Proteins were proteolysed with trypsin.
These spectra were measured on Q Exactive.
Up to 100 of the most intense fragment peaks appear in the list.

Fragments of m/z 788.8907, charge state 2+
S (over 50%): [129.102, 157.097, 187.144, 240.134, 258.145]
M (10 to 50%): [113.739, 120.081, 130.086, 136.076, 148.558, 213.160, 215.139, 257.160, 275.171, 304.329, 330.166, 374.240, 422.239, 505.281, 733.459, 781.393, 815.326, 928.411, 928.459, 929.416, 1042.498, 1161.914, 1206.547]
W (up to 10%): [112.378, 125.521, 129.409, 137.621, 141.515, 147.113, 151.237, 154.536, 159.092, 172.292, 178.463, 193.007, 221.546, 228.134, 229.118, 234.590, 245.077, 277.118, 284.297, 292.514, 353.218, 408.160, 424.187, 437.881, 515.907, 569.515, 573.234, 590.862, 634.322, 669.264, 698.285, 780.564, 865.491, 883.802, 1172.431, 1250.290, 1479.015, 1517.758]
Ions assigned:
| m/z | ion |
|---|---|
| 147.113 | y1 |
| 275.171 | y2 |
| 374.240 | y3 |
| 505.281 | y4 |
| 634.322 | y5 |
| 781.393 | y6 |
| 928.459 | y7 |
| 1206.547 | y9 |
| 157.097 | b2 |
| 258.145 | b3 |
| 130.086 | y1-NH3 |
| 257.160 | y2-H2O |
| 240.134 | b3-H2O |
| 353.218 | b4-H2O |
| 129.102 | a2 |
| 187.144 | int. TL-CO |
| 215.139 | int. TL |
| 228.134 | int. VQ |
| 229.118 | int. LD |
| 277.118 | int. FE |
| 330.166 | int. TLD |
| 408.160 | int. FEM |
| 424.187 | int. FFE |
| 573.234 | int. DYFF |
| 120.081 | immonium F |
| 136.076 | immonium Y |
Candidate: GVTLDYFFEMVQK
Chance of being right: 99%
Could also be: none close
Modifications: none
Formula: C74H109N15O21S
Theoretical neutral mass: 1575.7643 Da
Precursor mass error: +1.6 ppm
Explained intensity: 66%
Backbone bonds with an ion: 10 of 12
Observed mass: 1575.767 Da
Order not fixed by the main ion series: G1-V2, D5-Y6